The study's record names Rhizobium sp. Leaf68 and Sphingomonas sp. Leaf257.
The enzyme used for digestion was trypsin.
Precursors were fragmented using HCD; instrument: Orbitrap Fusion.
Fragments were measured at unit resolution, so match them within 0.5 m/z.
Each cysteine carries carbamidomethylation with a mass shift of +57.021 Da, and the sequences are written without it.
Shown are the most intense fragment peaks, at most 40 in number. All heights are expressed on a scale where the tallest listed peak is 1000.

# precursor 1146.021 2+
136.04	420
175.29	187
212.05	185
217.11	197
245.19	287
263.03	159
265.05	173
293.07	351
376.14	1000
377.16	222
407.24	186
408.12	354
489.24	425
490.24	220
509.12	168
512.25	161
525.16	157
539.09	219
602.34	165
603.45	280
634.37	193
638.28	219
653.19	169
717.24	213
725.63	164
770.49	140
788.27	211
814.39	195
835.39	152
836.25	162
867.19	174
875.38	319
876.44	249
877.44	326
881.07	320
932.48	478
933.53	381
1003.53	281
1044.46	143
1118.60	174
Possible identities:
#1 YENPFYMVEDAGSADLISGGR 99%
Monoisotopic mass: 2290.0212 Da | Explained intensity: 45% | Precursor neutral mass: 2290.027 Da
Labelled peaks:
y4	376.14
y10	932.48
y5	489.24
b2	293.07
y9	875.38
y11	1003.53
y4 13C	377.16
y7	717.24
y8	788.27
b6	814.39
b3	407.24
y12	1118.60
a2	265.05
y6	602.34
b8	1044.46